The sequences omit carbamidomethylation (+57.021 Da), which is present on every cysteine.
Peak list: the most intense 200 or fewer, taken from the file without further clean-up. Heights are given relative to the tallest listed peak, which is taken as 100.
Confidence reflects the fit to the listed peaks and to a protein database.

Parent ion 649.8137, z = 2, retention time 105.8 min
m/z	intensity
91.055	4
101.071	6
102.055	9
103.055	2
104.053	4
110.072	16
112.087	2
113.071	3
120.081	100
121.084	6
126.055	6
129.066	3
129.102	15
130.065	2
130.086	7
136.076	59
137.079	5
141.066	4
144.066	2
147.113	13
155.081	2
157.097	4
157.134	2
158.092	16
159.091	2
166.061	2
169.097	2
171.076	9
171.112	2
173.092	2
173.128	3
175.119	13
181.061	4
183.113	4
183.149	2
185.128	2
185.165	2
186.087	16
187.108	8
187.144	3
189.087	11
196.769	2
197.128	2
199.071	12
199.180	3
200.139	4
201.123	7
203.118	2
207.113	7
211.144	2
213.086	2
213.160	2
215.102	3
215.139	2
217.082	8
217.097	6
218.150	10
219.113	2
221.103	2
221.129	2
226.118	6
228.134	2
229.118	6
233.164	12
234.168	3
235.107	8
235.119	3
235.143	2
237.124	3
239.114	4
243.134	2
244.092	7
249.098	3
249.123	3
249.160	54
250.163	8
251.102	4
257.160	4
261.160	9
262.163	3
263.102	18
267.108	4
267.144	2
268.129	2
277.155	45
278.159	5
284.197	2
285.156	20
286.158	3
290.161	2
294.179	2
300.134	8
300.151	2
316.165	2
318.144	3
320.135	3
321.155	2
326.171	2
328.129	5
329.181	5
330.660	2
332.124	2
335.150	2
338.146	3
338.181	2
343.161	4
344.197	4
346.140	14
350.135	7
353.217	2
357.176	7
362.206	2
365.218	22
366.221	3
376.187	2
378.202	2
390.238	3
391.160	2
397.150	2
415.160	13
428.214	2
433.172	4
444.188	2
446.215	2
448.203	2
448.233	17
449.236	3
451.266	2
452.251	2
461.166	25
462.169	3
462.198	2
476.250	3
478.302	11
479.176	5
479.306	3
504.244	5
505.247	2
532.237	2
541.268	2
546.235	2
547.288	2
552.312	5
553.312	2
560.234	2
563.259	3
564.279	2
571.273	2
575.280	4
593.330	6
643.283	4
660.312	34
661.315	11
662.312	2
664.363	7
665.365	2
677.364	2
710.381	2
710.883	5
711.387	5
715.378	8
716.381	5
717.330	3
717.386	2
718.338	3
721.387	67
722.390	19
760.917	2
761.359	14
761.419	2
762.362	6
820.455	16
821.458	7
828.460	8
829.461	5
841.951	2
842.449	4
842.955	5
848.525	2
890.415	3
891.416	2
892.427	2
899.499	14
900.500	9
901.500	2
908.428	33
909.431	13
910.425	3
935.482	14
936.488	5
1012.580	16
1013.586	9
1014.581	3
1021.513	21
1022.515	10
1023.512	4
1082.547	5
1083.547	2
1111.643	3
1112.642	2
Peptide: ESFDVGADIFAK
Probability: 90%
Modifications: none | Calculated mass: 1297.6190 Da | Error: -4.8 ppm | Bonds covered: 10 of 11 | From protein: Chloride intracellular channel protein (clic2, A0A8C4E1F8) | Taxon: Dicentrarchus labrax
Peak assignments:
mz,ion
102.055,a1
120.081,imm(F)
121.084,imm(F) M+1
129.102,y1-H2O
130.086,y1-NH3
147.113,y1
189.087,a2
199.071,b2-H2O
200.139,y2-H2O
201.123,y2-NH3
217.082,b2
218.150,y2
228.134,int VGA
244.092,int GAD
332.124,int SFD-H2O
343.161,int DVGA
346.140,b3-H2O
350.135,int SFD
357.176,int GADI
365.218,y3
366.221,y3 M+1
376.187,int DIF
461.166,b4-H2O
462.169,b4-H2O M+1
478.302,y4
479.176,b4
479.306,y4 M+1
560.234,b5-H2O
593.330,y5
664.363,y6
665.365,y6 M+1
721.387,y7
722.390,y7 M+1
820.455,y8
821.458,y8 M+1
935.482,y9
936.488,y9 M+1
1082.547,y10
1083.547,y10 M+1

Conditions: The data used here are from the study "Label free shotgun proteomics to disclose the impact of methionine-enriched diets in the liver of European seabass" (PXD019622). This one is from Dicentrarchus labrax. Sample details: material: liver; time: 85 days of feeding. Protein digestion was performed with trypsin. Spectra from Q Exactive.